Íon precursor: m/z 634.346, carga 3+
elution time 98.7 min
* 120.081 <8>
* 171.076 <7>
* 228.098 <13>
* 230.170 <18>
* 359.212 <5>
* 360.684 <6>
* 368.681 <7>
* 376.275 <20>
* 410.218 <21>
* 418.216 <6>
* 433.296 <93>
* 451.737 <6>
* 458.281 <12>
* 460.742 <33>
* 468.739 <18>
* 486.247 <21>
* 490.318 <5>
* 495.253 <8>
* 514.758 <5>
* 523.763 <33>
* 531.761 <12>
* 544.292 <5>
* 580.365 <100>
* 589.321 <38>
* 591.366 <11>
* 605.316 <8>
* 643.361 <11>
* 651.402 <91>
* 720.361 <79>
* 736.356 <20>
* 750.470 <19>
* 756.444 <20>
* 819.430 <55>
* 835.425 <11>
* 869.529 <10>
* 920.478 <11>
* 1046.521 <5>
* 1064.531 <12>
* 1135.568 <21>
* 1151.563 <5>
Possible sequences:
1. [+229.1629]-EVMM[+15.9949]VTSGAVAFGK[+229.1629] (0.85)
2. [+229.1629]-EVM[+15.9949]MVTSGAVAFGK[+229.1629] (0.10)
The site of the modification is ambiguous.
Mods: a TMT 6/10/11-plex tag on the N-terminus, oxidation on M4 and a TMT 6/10/11-plex tag on K14
Molecular formula: C78[13C]8H143N17[15N]2O24S2
Backbone bonds with an ion: 10 of 13
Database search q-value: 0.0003
Species: Drosophila melanogaster
Residues whose order the peaks leave open: T6-A9
Matched peaks (top candidate):
* 120.081 <8> [F immonium]
* 171.076 <7> [?]
* 228.098 <13> [?]
* 230.170 <18> [cleaved tag]
* 359.212 <5> [b1]
* 360.684 <6> [?]
* 368.681 <7> [?]
* 376.275 <20> [y1]
* 410.218 <21> [?]
* 418.216 <6> [?]
* 433.296 <93> [y2]
* 451.737 <6> [?]
* 458.281 <12> [b2]
* 460.742 <33> [?]
* 468.739 <18> [?]
* 486.247 <21> [?]
* 490.318 <5> [?]
* 495.253 <8> [?]
* 514.758 <5> [?]
* 523.763 <33> [?]
* 531.761 <12> [?]
* 544.292 <5> [?]
* 580.365 <100> [y3]
* 589.321 <38> [b3]
* 591.366 <11> [?]
* 605.316 <8> [?]
* 643.361 <11> [?]
* 651.402 <91> [y4]
* 720.361 <79> [?]
* 736.356 <20> [b4]
* 750.470 <19> [y5]
* 756.444 <20> [?]
* 819.430 <55> [?]
* 835.425 <11> [b5]
* 869.529 <10> [?]
* 920.478 <11> [?]
* 1046.521 <5> [?]
* 1064.531 <12> [?]
* 1135.568 <21> [?]
* 1151.563 <5> [b9]
Probable co-eluting peptide: [+229.1629]-QADVIIVAGTLTNK[+229.1629] (3+), giving y2 490.318, b3 544.292, y3 591.366, b4 643.361, b5 756.444, b6 869.529

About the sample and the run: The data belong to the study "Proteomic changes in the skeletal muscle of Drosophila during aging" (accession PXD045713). Sample origin: Drosophila melanogaster. The sample: run type: fraction series; strain: w1118; material: thorax (skeletal muscle), male; mixed conditions: age 1 week and 8 weeks; fraction: 3. Proteins were cut into peptides with trypsin. Measured on Orbitrap Fusion (HCD).